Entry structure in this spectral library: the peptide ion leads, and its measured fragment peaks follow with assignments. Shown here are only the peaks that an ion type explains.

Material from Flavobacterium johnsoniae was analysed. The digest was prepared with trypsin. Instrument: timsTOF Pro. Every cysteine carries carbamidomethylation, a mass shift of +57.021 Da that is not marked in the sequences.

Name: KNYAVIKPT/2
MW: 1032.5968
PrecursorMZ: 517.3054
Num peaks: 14
217.119 233 y2+
284.196 337 internal AVI
327.204 426 y3-H2O+
341.254 132 internal VIK
406.207 276 b3+
460.217 260 b4-NH3+
477.241 340 b4+
576.317 527 b5+
628.401 411 y6+
672.372 999 b6-NH3+
689.404 839 b6+
791.478 481 y7+
817.487 726 b7+
905.513 414 y8+
Conf.: very strong

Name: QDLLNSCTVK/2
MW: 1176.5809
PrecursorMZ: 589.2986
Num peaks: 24
226.082 47 b2-H2O+
227.063 40 b2-NH3+
228.169 20 y2-H2O+
244.091 114 b2+
339.164 80 b3-H2O+
340.146 117 b3-NH3+
346.153 18 y6-NH3++
347.226 39 y3+
357.176 164 b3+
452.249 28 b4-H2O+
453.228 33 b4-NH3+
566.290 23 b5-H2O+
567.278 24 b5-NH3+
594.290 366 y5+
653.321 39 b6-H2O+
690.324 36 y6-H2O+
691.308 291 y6-NH3+
708.332 999 y6+
804.388 124 y7-NH3+
821.415 608 y7+
914.405 76 b8-H2O+
934.500 235 y8+
1049.528 161 y9+
1177.582 188 p+
Conf.: very strong

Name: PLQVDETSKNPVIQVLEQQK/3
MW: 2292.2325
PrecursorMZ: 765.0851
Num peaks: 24
339.200 39 b3+
341.216 10 internal LQV
403.238 12 y3+
438.268 12 b4+
439.263 13 internal KNPV
532.274 11 y4+
553.302 14 b5+
556.781 28 b10++
591.351 42 y10++
596.799 11 b11-NH3++
605.305 18 b11++
645.353 78 y5+
646.331 12 b12-NH3++
654.842 50 b12++
702.872 15 b13-NH3++
711.393 11 b13++
744.427 23 y6+
766.907 14 b14-NH3++
775.416 14 b14++
872.479 61 y7+
985.565 86 y8+
1094.553 11 b10-H2O+
1648.896 79 b15+
2293.245 999 p+
Conf.: very strong

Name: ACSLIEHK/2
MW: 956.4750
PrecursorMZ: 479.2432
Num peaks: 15
267.109 44 internal EH
284.173 387 y2+
301.095 54 b3-H2O+
319.110 48 b3+
355.203 81 y6-NH3++
380.193 90 internal IEH
395.202 174 y3-H2O+
413.210 132 y3+
414.178 100 b4-H2O+
432.193 52 b4+
526.298 264 y4+
639.377 362 y5+
708.404 338 y6-H2O+
726.414 999 y6+
886.451 120 y7+
Conf.: very strong

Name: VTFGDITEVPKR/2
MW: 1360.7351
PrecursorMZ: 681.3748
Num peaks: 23
320.125 173 internal FGD
330.185 27 b3-H2O+
400.266 356 y3+
405.217 48 b4+
492.243 54 a5+
499.336 227 y4+
502.229 82 b5-H2O+
507.781 84 y9++
520.240 160 b5+
572.314 38 y10-H2O++
615.308 23 b6-H2O+
628.379 114 y5+
631.841 286 y11++
633.324 111 b6+
729.426 394 y6+
734.375 24 b7+
825.474 25 y7-NH3+
842.515 102 y7+
957.537 165 y8+
1014.559 229 y9+
1144.598 43 y10-NH3+
1161.622 591 y10+
1361.737 999 p+
Conf.: very strong